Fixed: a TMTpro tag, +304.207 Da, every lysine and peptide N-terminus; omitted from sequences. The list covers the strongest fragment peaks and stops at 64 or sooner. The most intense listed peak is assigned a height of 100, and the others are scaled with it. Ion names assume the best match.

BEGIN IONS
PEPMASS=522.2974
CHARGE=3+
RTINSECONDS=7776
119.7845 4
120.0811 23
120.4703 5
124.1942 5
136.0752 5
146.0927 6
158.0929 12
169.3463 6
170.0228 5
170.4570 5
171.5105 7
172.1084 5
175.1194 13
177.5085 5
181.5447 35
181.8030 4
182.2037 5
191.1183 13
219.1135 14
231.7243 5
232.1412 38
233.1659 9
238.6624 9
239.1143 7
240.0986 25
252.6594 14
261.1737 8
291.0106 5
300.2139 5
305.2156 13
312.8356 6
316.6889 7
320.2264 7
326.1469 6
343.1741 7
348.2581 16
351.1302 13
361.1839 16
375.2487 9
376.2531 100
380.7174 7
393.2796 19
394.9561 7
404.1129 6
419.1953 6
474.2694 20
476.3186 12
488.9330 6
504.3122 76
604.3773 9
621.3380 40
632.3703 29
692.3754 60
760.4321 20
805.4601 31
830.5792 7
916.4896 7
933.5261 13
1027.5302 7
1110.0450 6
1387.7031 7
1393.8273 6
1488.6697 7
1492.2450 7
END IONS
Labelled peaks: 120.08 = Imm-F, 158.09 = y1-NH3, 175.12 = y1, 191.12 = AF-CO internal, 219.11 = AF internal, 232.14 = y2, 305.22 = tag ion, 343.17 = y3-H2O, 348.26 = a1, 361.18 = y3, 376.25 = b1, 474.27 = y4, 476.32 = a2, 504.31 = b2, 604.38 = a3, 621.34 = y5, 632.37 = b3, 692.38 = y6, 760.43 = b4, 805.46 = y7, 916.49 = y8-NH3, 933.53 = y8
Peptide: AQQQLAFLEGR
Estimated confidence: 99%
PTMs: only the fixed ones
Theoretical neutral mass: 1563.8694 Da
Mass error: +0.6 ppm
Intensity explained: 64%
Cleavages seen: 10 of 10
Protein match: Coiled-coil and C2 domain-containing protein 1A (Cc2d1a, Q8K1A6)
Organism: Mus musculus
Residues whose order the peaks leave open: none

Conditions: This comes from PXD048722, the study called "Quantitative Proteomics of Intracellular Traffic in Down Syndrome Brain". The specimen is from Mus musculus. Proteolytic enzyme: trypsin. Acquired on Orbitrap Fusion.